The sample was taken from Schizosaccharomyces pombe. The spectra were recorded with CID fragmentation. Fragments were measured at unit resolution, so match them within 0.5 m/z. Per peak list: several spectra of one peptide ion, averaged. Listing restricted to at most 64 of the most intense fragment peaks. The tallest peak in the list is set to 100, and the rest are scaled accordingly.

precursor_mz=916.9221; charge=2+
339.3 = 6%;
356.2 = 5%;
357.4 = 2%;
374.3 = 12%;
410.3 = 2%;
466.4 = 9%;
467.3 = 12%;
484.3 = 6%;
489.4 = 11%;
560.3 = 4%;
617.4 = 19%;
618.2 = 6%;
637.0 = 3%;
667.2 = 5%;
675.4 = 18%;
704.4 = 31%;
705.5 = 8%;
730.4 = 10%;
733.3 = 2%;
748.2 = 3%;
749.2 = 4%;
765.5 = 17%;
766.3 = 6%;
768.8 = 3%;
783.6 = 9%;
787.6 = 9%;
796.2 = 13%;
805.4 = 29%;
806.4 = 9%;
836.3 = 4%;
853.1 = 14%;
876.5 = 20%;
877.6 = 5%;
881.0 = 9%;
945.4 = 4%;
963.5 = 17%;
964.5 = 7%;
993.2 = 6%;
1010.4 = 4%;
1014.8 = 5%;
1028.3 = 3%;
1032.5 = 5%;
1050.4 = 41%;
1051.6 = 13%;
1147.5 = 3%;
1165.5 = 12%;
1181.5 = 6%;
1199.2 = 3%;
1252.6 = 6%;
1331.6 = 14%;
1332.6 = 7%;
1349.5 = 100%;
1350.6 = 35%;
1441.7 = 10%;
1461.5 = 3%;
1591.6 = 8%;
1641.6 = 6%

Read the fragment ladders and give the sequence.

A precursor at m/z 916.9221 with charge 2+ means a neutral mass of 1831.830 Da.

y series, reading in from the C-terminus, initial value water plus a proton (19.018):
y ion 374.3: +355.3 = an unresolved gap
y ion 489.4: +115.1 = D
y ion 560.3: +70.9 = A
y ion 617.4: +57.1 = G
y ion 704.4: +87.0 = S
y ion 805.4: +101.0 = T
y ion 876.5: +71.1 = A
y ion 963.5: +87.0 = S
y ion 1050.4: +86.9 = S
y ion 1165.5: +115.1 = D
y ion 1252.6: +87.1 = S
y ion 1349.5: +96.9 = P
y ion 1591.6: +242.1 = a mass that would fit E + L/I, or K/Q + N
Mass difference, last y ion to MH+: 241.2 = a mass that would fit K/Q + L/I

Stepping through the b ions from the N-terminus, beginning from a proton (1.007):
b ion 484.3: +483.3 = an unresolved gap
b ion 783.6: +299.3 = a mass that would fit L/I + W

Result: [241.2 Da][242.1 Da]PSDSSATSGAD[355.3 Da], incomplete where a mass is shown.

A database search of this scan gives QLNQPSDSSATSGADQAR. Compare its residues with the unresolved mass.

241.2: QL, 241.143 by calculation
242.1: NQ, 242.102 by calculation
355.3: QAR, 355.197 by calculation
Whole peptide: calculated 1831.830 Da, measured 1831.830.

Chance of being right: 0.99
Ion assignments: 374.3 y3, 489.4 y4, 560.3 y5, 617.4 y6, 704.4 y7, 805.4 y8, 876.5 y9, 963.5 y10, 1050.4 y11, 1165.5 y12, 1252.6 y13, 1349.5 y14, 675.4 y14++, 1591.6 y16, 853.1 y17++, 484.3 b4, 783.6 b7, 945.4 y10-H2O, 1032.5 y11-H2O, 1147.5 y12-H2O, 1331.6 y14-H2O, 730.4 y15-H2O++, 787.6 y16-H2O++, 339.3 b3-NH3, 466.4 b4-H2O, 467.3 b4-NH3, 765.5 b7-H2O, 1010.4 b10-H2O, 1441.7 b15-H2O, 705.5 y7 M+1, 806.4 y8 M+1, 877.6 y9 M+1, 964.5 y10 M+1, 1051.6 y11 M+1, 1350.6 y14 M+1